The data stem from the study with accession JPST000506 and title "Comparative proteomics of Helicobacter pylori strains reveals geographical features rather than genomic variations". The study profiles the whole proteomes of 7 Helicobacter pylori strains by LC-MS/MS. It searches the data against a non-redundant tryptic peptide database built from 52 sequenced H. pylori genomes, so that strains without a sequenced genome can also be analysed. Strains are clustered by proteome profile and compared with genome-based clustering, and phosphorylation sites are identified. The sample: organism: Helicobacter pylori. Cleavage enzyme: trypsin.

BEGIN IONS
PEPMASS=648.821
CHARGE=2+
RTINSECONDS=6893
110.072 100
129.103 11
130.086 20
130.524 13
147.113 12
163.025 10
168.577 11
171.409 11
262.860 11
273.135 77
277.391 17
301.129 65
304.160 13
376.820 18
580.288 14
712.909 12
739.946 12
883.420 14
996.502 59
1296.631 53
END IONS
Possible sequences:
- HYLAHEIEER 90%
Mods: none
Elemental formula: C57H85N17O18
Share of listed intensity explained: 71%
Assignments: 110.072 [imm. H], 273.135 [a2], 301.129 [b2], 996.502 [y8], 1296.631 [precursor], 883.420 [y7], 580.288 [y9^2], 304.160 [y2]